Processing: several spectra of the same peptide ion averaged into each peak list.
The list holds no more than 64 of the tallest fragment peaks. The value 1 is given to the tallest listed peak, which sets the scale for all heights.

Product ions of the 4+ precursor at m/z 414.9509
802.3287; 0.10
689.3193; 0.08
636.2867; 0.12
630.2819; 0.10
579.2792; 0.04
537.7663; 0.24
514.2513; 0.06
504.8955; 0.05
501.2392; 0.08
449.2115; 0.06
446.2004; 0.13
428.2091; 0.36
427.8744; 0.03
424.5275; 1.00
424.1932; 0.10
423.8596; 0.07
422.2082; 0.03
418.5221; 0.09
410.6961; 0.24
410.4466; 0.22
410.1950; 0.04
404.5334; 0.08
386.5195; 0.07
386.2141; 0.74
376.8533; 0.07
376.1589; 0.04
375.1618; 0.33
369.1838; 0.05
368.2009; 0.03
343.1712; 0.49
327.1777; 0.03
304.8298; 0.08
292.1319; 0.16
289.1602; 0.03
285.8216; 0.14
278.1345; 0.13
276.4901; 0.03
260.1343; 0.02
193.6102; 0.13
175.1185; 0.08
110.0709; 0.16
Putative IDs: {"[+144.1021]-DDAHK[+144.1021]GDEDPNR": "99%"}
Formula: C61[13C]6H105N21[15N]2O26
Explained intensity: 85%
Cleavages seen: 11 of 11
Marked peaks:
m/z 175.1185: y1
m/z 289.1602: y2
m/z 386.2141: y3
m/z 193.6102: y3++
m/z 501.2392: y4
m/z 630.2819: y5
m/z 802.3287: y7
m/z 537.7663: y8++
m/z 404.5334: y9+++
m/z 428.2091: y10+++
m/z 260.1343: b1
m/z 375.1618: b2
m/z 446.2004: b3
m/z 292.1319: b4++
m/z 285.8216: b5+++
m/z 304.8298: b6+++
m/z 514.2513: b7++
m/z 343.1712: b7+++
m/z 636.2867: b9++
m/z 424.5275: b9+++
m/z 368.2009: y3-H2O
m/z 369.1838: y3-NH3
m/z 410.4466: precursor-H2O++++
m/z 410.6961: precursor-NH3++++
m/z 110.0709: H immonium
m/z 376.1589: b2 13C

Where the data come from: Organism(s): Plasmodium falciparum. Fragmentation | HCD.